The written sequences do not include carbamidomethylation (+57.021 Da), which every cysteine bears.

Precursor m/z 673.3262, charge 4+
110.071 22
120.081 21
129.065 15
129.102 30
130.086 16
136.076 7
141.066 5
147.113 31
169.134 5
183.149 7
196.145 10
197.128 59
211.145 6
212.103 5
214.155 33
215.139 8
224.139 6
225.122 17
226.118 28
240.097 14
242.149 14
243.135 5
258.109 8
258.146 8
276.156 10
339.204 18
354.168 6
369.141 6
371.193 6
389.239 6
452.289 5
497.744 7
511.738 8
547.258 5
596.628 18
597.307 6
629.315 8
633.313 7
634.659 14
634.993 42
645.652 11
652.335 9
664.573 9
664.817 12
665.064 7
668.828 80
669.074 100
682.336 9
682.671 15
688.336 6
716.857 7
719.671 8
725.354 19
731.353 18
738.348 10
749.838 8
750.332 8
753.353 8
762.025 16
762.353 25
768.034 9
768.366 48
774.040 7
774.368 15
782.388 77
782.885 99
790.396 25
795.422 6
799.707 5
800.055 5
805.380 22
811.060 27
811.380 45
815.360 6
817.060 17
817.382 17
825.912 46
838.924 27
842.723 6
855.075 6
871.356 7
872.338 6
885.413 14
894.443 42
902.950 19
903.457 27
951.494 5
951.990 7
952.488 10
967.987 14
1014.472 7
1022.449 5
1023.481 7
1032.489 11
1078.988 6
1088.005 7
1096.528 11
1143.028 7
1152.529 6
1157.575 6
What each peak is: y1 +K (147.113); y2 +E (276.156); y3 +L (389.239); y10^2 (652.335); y11^2 +E (716.857); y12^2 +F (790.396); y13^2 +A (825.912); y14^2 +H (894.443); y14^3 (596.628); y15^2 +F (967.987); y15^3 (645.652); y16^3 +Q (688.336); y17^2 +E (1096.528); y17^3 (731.353); y18^3 +Q (774.040); y19^3 +E (817.060); b2 +QL (242.149); b3 +E (371.193); b18^3 (768.034); y1-H2O (129.102); y1-NH3 (130.086); y2-H2O (258.146); y5-NH3 (629.315); y16-NH3^2 (1023.481); y17-NH3^2 (1088.005); b2-H2O (224.139); b2-NH3 (225.122); b3-NH3 (354.168); b6-H2O (738.348); b7-H2O (885.413); b8-H2O^2 (511.738); b9-H2O^2 (547.258); b12-H2O^2 (749.838); b12-NH3^2 (750.332); b13-H2O^2 (815.360); b16-NH3^2 (1014.472); b18-NH3^2 (1143.028); a2 (214.155); precursor-H2O^4 (668.828); precursor-NH3^4 (669.074); int. LE-CO (215.139); int. EQ-H2O (240.097); int. LE (243.135); int. EQ (258.109); H immonium (110.071); F immonium (120.081); y18^3+i (774.368)
Proposed peptides:
1. QLEQEQFHAFEEMIQRQELEK	99%
Formula: C117H180N32O39S
Calculated monoisotopic mass: 2689.2806 Da
Matched intensity: 47%
Bond coverage: 13 of 20
Protein match: STAM-binding protein (Stambp, Q9CQ26)
Observed mass: 2689.276 Da

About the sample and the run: Species listed for the study: Homo sapiens and Mus musculus. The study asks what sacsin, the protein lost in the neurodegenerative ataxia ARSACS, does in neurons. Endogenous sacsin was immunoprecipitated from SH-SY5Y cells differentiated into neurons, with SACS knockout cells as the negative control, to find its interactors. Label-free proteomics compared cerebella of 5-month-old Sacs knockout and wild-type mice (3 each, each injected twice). Conditions of this sample: strain: C57BL/6; material: cerebellum; genotype: wild type; extract: whole tissue lysate (8 M urea); method: Orbitrap Exploris 480. Proteins were proteolysed with trypsin. Fragmentation mode: HCD.